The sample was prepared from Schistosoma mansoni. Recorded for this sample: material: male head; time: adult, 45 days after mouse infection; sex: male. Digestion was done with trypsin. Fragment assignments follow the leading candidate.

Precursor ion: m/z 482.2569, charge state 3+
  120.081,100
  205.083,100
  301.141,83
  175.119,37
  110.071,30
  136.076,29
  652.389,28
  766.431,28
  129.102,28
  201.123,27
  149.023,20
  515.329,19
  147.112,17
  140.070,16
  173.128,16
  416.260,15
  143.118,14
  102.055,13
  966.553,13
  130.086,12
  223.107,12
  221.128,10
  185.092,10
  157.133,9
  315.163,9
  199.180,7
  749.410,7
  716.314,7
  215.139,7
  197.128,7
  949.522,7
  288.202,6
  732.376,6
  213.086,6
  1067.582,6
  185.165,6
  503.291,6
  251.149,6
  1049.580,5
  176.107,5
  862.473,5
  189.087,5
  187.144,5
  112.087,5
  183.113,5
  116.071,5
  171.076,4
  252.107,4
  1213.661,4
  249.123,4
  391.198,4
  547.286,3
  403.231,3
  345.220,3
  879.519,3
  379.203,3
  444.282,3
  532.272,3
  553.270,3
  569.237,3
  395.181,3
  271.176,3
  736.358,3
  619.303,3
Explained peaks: y1+ at 175.119, y2+ at 288.202, y3+ at 416.260, y4+ at 515.329, y5+ at 652.389, y6+ at 766.431, y7+ at 879.519, y8+ at 966.553, y2-NH3+ at 271.176, y6-NH3+ at 749.410, y8-NH3+ at 949.522, y9-H2O+ at 1049.580, b2-H2O+ at 213.086, a1+ at 102.055, internal-SLN at 315.163, immonium H at 110.071, immonium R-NH3 at 112.087, immonium F at 120.081
Proposed sequence: ETFTSLNHVQLR (prob. 0.99)
Mods: none; Formula: C63H101N19O20; Monoisotopic mass: 1443.7470 Da; Precursor mass error: +1.3 ppm; Intensity explained: 38%; Cleavages seen: 8 of 11; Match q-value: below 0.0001; Order taken from the database: E1-T4